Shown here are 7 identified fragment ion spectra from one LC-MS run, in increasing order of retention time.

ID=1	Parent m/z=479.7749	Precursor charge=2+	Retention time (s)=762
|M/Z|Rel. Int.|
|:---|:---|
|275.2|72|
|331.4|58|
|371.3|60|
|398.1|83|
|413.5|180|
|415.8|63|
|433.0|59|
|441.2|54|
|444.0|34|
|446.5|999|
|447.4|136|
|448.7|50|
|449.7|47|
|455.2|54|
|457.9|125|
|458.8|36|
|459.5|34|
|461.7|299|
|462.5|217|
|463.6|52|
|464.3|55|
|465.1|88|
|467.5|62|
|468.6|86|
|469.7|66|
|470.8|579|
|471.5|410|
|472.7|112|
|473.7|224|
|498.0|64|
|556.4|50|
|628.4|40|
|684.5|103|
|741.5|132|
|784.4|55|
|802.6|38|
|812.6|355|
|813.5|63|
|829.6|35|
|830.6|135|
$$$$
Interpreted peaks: 275.2: y3, 802.6: y8, 556.4: b5, 684.5: b6, 741.5: b7, 812.6: b8, 470.8: p-H2O^2, 813.5: b8 iso1
Match: RLQGTQGAK
ID confidence: very high
Formula: C39H71N15O13 | Monoisotopic mass: 957.5356 Da | Bonds covered: 5 of 8 | Precursor neutral mass: 957.535 Da

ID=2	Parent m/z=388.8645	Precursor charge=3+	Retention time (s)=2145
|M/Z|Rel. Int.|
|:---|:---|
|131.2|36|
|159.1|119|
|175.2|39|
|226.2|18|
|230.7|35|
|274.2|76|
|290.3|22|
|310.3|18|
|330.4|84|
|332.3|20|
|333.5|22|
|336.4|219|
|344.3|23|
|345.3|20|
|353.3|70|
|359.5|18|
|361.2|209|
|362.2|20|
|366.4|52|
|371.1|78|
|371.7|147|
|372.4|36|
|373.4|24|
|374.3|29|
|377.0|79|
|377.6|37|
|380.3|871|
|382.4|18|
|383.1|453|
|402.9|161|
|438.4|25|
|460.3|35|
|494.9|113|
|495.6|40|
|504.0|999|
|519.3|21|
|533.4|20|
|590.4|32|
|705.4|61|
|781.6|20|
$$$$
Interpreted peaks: 175.2: y1, 290.3: y2, 361.2: y3, 460.3: y4, 230.7: y4^2, 519.3: b4, 705.4: b5, 353.3: b5^2, 402.9: b6^2, 438.4: b7^2, 383.1: p-H2O^3, 159.1: imm W
Match: KNFEWVADR
ID confidence: very high
Formula: C53H77N15O15 | Monoisotopic mass: 1163.5724 Da | Bonds covered: 5 of 8 | Precursor neutral mass: 1163.572 Da

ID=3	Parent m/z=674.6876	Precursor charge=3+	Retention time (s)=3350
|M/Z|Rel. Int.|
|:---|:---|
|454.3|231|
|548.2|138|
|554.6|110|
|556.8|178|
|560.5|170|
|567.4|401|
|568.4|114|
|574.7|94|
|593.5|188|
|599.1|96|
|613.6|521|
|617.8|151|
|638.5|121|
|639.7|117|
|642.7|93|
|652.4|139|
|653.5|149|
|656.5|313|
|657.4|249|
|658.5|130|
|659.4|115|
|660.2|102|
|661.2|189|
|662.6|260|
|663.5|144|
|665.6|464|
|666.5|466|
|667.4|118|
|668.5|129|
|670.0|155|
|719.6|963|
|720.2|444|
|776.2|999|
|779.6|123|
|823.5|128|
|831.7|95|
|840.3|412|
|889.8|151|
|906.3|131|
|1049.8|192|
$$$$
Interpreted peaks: 556.8: y10^2, 613.6: y11^2, 670.0: y12^2, 719.6: y13^2, 776.2: y14^2, 840.3: y15^2, 560.5: y15^3, 889.8: y16^2, 593.5: y16^3, 652.4: y6-NH3, 567.4: b5-H2O, 568.4: b5-H2O iso1
Match: EDVQLVLLQADELHQGSK
ID confidence: high
Formula: C87H144N24O31 | Monoisotopic mass: 2021.0429 Da | Bonds covered: 7 of 17 | Precursor neutral mass: 2021.041 Da

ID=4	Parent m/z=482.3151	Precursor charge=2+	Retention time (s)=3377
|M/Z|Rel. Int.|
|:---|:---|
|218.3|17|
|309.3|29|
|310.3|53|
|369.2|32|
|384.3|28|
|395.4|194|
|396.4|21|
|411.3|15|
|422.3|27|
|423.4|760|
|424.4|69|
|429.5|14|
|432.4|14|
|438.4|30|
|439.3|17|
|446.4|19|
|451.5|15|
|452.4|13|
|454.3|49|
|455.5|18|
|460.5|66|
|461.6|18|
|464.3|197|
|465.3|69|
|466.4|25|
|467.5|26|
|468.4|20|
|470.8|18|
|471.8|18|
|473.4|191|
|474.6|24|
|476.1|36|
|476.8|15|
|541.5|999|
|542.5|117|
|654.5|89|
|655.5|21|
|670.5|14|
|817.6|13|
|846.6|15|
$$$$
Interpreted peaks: 654.5: y6, 384.3: y7^2, 310.3: b3, 438.4: y4-H2O, 473.4: p-H2O^2, 655.5: y6 iso1
Match: VPLTPVPIK
ID confidence: high
Formula: C47H82N10O11 | Monoisotopic mass: 962.6165 Da | Bonds covered: 2 of 8 | Precursor neutral mass: 962.616 Da

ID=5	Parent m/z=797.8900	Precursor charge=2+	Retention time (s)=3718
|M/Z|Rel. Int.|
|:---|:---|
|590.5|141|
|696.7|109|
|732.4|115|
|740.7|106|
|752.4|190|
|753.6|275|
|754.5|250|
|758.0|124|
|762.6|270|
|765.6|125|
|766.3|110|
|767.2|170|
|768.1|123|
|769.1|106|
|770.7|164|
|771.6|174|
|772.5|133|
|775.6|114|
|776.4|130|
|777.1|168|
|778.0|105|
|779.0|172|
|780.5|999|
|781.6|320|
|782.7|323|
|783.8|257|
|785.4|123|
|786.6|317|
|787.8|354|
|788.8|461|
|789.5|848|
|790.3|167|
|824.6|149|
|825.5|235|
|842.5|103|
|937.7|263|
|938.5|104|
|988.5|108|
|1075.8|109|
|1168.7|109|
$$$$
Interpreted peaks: 590.5: y5, 753.6: y6, 937.7: y8, 771.6: b6, 842.5: b7, 825.5: b7-NH3, 988.5: b8-NH3, 824.6: y7 or b7-H2O, 788.8: p-H2O^2, 938.5: y8 iso1
Match: QEDWVLAYSLDQK
ID confidence: high
Formula: C72H107N17O24 | Monoisotopic mass: 1593.7675 Da | Bonds covered: 4 of 12 | Precursor neutral mass: 1593.765 Da

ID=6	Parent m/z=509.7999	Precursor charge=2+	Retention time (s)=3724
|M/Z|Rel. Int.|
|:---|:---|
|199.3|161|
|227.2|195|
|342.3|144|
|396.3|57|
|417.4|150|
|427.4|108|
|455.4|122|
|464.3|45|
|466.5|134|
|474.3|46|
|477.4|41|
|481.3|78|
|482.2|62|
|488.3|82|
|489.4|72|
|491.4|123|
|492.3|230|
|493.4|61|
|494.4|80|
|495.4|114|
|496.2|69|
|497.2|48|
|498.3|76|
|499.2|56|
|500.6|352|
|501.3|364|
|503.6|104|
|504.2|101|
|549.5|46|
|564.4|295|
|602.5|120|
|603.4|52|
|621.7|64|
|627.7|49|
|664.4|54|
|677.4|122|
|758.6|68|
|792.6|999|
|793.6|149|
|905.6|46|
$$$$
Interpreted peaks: 417.4: y4, 564.4: y5, 677.4: y6, 792.6: y7, 905.6: y8, 227.2: b2, 342.3: b3, 455.4: b4, 602.5: b5, 758.6: b7, 199.3: a2, 427.4: a4, 500.6: p-H2O^2, 603.4: b5 iso1, 793.6: y7 iso1
Match: LLDIFGVNK
ID confidence: very high
Formula: C48H79N11O13 | Monoisotopic mass: 1017.5859 Da | Bonds covered: 6 of 8 | Precursor neutral mass: 1017.585 Da

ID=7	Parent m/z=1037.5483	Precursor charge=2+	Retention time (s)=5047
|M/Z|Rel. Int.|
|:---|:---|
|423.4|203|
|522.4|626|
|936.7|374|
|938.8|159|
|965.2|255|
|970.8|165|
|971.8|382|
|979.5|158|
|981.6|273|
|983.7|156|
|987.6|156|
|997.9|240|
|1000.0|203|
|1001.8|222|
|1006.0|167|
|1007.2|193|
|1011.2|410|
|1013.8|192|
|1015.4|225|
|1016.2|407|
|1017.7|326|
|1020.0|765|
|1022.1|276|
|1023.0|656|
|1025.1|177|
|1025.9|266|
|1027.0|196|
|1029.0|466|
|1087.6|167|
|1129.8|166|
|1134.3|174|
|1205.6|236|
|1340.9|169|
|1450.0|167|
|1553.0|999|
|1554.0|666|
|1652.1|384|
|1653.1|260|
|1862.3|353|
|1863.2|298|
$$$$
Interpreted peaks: 423.4: y4, 522.4: y5, 1450.0: y13, 1340.9: b12, 1553.0: b14, 1652.1: b15, 1862.3: b17, 1029.0: p-H2O^2, 1554.0: b14 iso1, 1653.1: b15 iso1, 1863.2: b17 iso1
Match: GESGFFPINYVEVIVPLPP
ID confidence: high
Formula: C101H148N20O27 | Monoisotopic mass: 2073.0823 Da | Bonds covered: 5 of 18 | Precursor neutral mass: 2073.082 Da

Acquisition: The origin of the sample is Mus musculus. Cortex lysed in SDS/TEAB, oxidized with 18O or 16O H2O2, reduced, alkylated, S-trap trypsin digest; light/heavy titration mixes, high-pH C18 spin fractionation; nanoLC C18 on Orbitrap Fusion Lumos, DDA with ion-trap CID MS2. Experimental condition: strain: C57BL/6; material: brain cortex. Peptides were produced with trypsin as the protease. Mass spectrometer Orbitrap Fusion Lumos, fragmentation CID. Fragment m/z values are accurate only to about 0.5.